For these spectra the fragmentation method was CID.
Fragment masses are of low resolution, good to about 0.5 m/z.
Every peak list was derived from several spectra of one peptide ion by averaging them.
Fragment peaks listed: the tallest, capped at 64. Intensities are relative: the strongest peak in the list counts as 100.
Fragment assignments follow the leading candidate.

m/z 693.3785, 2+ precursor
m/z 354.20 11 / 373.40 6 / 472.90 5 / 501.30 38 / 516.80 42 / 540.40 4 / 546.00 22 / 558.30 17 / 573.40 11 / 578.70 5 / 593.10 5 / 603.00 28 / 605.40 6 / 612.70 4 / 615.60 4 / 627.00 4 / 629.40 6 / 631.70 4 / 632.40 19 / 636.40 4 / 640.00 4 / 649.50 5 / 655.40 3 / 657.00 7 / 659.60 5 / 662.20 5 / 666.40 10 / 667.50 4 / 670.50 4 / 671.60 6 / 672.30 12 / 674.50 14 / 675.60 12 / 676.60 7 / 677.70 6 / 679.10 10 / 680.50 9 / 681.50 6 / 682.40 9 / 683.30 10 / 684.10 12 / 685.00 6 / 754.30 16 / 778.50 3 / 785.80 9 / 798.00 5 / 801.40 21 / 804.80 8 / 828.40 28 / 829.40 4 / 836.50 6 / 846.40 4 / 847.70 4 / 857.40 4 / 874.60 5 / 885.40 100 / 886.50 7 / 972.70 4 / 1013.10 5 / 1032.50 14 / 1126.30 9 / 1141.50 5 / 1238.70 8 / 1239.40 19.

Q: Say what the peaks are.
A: 373.40 -> y3 +ILK; 501.30 -> y4 +Q; 632.40 -> y5 +M; 828.40 -> y7 +PV; 1032.50 -> y9 +FG; 516.80 -> y9(2+); 573.40 -> y10(2+) +I; 354.20 -> b3 +E(-18.01)EI; 558.30 -> b5 +FG; 655.40 -> b6 +P; 754.30 -> b7 +V; 1126.30 -> b10 +MQI; 1239.40 -> b11 +L; 857.40 -> a8; 885.40 -> y8 or b8; 684.10 -> parent-H2O(2+); 829.40 -> y7 isotope

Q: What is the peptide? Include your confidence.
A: E(-18.01)EIFGPVMQILK
Conf.: confident, 99%

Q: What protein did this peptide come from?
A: Aldehyde dehydrogenase, mitochondrial (Aldh2, P11884), residues 417 to 428.

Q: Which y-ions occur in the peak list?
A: y3, y4, y5, y7, y9 and y10.

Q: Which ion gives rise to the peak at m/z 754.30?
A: The peak at m/z 754.30 belongs to b7, i.e. the first 7 residues (EEIFGPV), charge 1+.